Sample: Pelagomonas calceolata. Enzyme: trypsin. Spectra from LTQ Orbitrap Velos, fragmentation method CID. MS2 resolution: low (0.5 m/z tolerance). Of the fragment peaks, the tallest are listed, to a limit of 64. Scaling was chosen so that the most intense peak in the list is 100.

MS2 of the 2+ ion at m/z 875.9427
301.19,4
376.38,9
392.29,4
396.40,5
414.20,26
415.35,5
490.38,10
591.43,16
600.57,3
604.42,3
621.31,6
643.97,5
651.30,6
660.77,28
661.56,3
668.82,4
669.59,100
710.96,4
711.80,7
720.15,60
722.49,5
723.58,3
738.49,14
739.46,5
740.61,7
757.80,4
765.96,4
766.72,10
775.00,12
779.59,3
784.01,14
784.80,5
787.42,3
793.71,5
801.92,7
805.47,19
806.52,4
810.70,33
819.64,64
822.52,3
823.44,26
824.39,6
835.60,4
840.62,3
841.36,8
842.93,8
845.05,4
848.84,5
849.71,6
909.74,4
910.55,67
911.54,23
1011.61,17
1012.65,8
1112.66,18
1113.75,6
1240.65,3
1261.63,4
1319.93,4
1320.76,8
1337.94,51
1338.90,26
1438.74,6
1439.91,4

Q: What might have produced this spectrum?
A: {"(+42.01)-AAQTPQTTGDFTNK(+229.16)": "very strong"}

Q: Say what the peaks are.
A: y(10)^2 = 669.59 | y(6) = 910.55 | y(13)^2 = 819.64 | y(11)^2 = 720.15 | y(10) = 1337.94 | y(13)-H2O^2 = 810.70 | b(4) = 414.20 | b(8)-H2O = 823.44 | y(10) iso1 = 1338.90 | y(6) iso1 = 911.54 | y(8) = 1112.66 | y(7) = 1011.61 | y(3) = 591.43 | y(4) = 738.49 | y(12)^2 = 784.01 | y(12)-H2O^2 = 775.00 | y(2) = 490.38 | y(1) = 376.38 | y(10)-NH3 = 1320.76 | y(7) iso1 = 1012.65 | b(8) = 841.36 | b(6)-H2O = 621.31 | y(8) iso1 = 1113.75 | y(11) = 1438.74 | b(4) iso1 = 415.35 | y(4) iso1 = 739.46 | b(4)-H2O = 396.40 | b(7)-H2O = 722.49 | y(5)-H2O = 835.60 | y(11) iso1 = 1439.91 | b(12) = 1261.63 | y(9) = 1240.65

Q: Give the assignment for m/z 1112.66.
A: Ion y(8) is the peak at m/z 1112.66: the last 8 residues (TTGDFTNK), charge 1+.

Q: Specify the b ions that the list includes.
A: b4, b8 and b12.

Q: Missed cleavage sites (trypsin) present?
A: No.

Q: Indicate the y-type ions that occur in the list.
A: y1, y2, y3, y4, y6, y7, y8, y9, y10, y11, y12 and y13.